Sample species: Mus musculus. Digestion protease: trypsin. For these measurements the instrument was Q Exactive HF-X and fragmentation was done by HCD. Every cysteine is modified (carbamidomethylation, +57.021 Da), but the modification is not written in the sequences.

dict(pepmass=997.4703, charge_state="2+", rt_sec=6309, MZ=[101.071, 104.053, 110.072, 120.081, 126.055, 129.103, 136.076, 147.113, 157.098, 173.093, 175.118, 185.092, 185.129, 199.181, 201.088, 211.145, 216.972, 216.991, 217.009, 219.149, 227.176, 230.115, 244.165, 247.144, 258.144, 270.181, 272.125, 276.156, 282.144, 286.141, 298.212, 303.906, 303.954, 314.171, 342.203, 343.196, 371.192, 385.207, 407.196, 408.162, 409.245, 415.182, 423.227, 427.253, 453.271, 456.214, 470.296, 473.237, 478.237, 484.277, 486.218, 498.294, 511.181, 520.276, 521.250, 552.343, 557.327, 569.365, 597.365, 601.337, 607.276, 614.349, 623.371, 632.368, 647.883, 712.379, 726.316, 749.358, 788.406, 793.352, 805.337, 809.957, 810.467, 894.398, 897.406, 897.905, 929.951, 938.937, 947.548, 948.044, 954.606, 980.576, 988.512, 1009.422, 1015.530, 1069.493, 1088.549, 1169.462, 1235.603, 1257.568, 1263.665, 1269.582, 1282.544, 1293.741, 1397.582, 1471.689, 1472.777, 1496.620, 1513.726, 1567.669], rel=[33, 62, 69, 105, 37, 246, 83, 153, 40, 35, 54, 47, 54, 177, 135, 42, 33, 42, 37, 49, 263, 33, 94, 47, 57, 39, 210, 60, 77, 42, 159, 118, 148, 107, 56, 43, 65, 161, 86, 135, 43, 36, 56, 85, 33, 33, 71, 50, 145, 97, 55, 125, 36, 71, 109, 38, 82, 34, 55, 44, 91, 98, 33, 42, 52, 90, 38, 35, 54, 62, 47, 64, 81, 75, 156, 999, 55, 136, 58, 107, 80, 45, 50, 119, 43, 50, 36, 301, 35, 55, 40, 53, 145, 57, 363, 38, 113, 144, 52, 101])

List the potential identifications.
LLAEAVDLCDTWEAMEK
Estimated probability: 0.99

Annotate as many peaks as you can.
104.05 imm M | 129.10 y1-H2O | 147.11 y1 | 199.18 a2 | 227.18 b2 | 258.14 y2-H2O | 272.13 int AEA | 276.16 y2 | 286.14 int AVD | 298.21 b3 | 314.17 int LAE | 371.19 int AEAV | 385.21 int LAEA | 407.20 y3 | 409.25 b4-H2O | 415.18 int EAVD | 427.25 b4 | 470.30 a5 | 478.24 y4 | 498.29 b5 | 569.37 a6 | 597.37 b6 | 607.28 y5 | 712.38 b7 | 793.35 y6 | 894.40 y7 | 1009.42 y8 | 1169.46 y9 | 1282.54 y10 | 1397.58 y11 | 1496.62 y12 | 1567.67 y13

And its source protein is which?
3-alpha-hydroxysteroid dehydrogenase type 1 (Akr1c14, Q91WT7), residues 137 to 153.